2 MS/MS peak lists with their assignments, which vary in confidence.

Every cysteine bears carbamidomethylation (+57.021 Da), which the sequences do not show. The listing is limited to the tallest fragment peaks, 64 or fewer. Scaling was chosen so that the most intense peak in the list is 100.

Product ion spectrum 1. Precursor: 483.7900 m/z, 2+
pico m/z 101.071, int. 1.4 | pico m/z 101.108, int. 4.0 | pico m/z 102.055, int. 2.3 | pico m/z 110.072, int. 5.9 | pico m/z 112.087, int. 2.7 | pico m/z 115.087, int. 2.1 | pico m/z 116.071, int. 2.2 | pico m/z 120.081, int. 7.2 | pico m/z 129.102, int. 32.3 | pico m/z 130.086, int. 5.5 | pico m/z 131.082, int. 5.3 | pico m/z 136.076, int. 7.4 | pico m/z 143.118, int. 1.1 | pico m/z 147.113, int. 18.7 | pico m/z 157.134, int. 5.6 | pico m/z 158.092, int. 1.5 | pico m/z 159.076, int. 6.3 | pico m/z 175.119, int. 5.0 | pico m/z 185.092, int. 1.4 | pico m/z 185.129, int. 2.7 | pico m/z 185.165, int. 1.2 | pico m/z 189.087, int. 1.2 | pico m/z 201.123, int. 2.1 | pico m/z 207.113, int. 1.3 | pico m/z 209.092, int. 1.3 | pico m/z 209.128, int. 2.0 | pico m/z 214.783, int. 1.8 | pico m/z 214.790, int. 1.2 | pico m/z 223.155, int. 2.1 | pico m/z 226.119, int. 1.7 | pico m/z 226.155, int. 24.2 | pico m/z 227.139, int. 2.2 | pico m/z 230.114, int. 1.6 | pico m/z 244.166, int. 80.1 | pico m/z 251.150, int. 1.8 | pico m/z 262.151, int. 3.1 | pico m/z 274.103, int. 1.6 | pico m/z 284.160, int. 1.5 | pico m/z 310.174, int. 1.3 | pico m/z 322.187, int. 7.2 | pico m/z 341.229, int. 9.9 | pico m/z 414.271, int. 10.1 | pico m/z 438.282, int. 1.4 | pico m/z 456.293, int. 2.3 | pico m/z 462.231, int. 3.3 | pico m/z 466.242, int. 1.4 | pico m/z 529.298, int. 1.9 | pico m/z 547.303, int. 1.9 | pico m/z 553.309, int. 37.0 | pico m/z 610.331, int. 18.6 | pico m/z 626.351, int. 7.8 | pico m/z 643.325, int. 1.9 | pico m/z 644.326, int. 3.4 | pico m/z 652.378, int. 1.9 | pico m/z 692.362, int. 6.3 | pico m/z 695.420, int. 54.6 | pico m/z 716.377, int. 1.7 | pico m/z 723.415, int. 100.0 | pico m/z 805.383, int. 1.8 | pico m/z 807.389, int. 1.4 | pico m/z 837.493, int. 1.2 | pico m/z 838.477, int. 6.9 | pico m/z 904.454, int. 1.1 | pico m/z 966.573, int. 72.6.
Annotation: 101.108 (immonium K) | 112.087 (immonium R-17) | 129.102 (y1-18) | 130.086 (y1-17) | 147.113 (y1) | 157.134 (a2) | 185.129 (b2) | 226.155 (y2-18) | 227.139 (y2-17) | 244.166 (y2) | 341.229 (b3) | 414.271 (y4) | 438.282 (b4) | 529.298 (y5) | 553.309 (b5) | 610.331 (b6) | 626.351 (y6) | 695.420 (a7) | 723.415 (b7) | 966.573 (precursor)
Sequences that fit: {"ALRPN[Deamidated]GLPK": 0.99}
Theoretical neutral mass: 965.5658 Da
Backbone bonds with an ion: 7 of 8
Observed mass: 965.565 Da
Residues the ladder does not order: A1-L2

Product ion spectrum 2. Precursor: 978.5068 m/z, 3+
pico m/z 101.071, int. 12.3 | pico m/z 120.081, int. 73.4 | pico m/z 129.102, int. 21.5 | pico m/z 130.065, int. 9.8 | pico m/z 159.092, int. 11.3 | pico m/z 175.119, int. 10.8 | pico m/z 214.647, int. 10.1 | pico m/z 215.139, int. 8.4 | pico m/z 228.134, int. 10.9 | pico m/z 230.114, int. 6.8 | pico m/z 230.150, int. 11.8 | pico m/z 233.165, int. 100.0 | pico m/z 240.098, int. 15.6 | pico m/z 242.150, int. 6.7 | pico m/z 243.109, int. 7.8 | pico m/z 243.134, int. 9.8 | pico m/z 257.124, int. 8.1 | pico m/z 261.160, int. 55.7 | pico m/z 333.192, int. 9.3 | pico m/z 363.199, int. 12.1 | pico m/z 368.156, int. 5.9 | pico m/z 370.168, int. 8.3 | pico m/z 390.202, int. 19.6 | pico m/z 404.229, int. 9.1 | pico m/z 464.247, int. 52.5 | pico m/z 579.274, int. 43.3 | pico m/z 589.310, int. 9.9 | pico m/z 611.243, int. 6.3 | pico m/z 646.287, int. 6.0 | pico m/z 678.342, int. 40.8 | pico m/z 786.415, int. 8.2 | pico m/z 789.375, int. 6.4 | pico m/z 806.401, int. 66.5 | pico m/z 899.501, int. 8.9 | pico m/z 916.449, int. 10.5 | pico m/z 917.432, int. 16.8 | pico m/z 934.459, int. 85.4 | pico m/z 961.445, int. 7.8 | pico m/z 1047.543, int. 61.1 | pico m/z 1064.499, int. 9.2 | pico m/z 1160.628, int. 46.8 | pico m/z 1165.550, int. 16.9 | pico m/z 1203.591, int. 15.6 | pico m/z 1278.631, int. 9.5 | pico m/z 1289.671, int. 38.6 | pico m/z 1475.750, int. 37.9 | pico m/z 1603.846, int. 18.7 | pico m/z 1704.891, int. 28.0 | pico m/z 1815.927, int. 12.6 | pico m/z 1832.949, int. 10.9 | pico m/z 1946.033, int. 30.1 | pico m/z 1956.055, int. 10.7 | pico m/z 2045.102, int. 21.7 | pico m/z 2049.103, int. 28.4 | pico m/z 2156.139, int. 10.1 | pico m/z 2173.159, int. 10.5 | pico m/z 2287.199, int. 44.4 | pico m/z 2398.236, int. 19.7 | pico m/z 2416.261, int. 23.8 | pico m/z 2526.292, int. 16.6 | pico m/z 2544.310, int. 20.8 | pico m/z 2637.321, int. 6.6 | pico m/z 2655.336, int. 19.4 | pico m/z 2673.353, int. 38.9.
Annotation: 101.071 (immonium Q) | 120.081 (immonium F) | 159.092 (immonium W) | 175.119 (y1) | 215.139 (int(LE-28)) | 228.134 (int(QV)) | 230.114 (int(QT)) | 230.150 (int(TK)) | 233.165 (a2) | 242.150 (int(LQ)) | 243.109 (int(QN)) | 243.134 (int(LE)) | 257.124 (int(QQ)) | 261.160 (b2) | 363.199 (y3) | 390.202 (b3) | 464.247 (y4) | 579.274 (y5) | 678.342 (y6) | 789.375 (y7-17) | 806.401 (y7) | 916.449 (y8-18) | 917.432 (y8-17) | 934.459 (y8) | 1047.543 (y9) | 1160.628 (y10) | 1289.671 (y11) | 1475.750 (y12) | 1603.846 (y13) | 1704.891 (y14) | 1815.927 (y15-17) | 1832.949 (y15) | 1946.033 (y16) | 2045.102 (y17) | 2156.139 (y18-17) | 2173.159 (y18) | 2287.199 (y19) | 2398.236 (y20-17) | 2526.292 (y21-17) | 2655.336 (y22-17)
Sequences that fit: {"FLEQQNQVLQTKWELLQQVDTSTR as its M+1 isotope": 0.35, "FLEQ[Deamidated]QNQVLQTKWELLQQVDTSTR": 0.20, "FLEQQ[Deamidated]NQVLQTKWELLQQVDTSTR": 0.15, "FLEQQN[Deamidated]QVLQTKWELLQQVDTSTR": 0.10}
Protein match: Keratin, type II cytoskeletal 1 (KRT1, P04264)
Observed mass: 2932.499 Da (M+1 peak)

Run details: The material is from Nicotiana benthamiana. Proteins were cut into peptides with trypsin. Where isotope peaks gave a fragment's charge, it was converted to its singly charged m/z.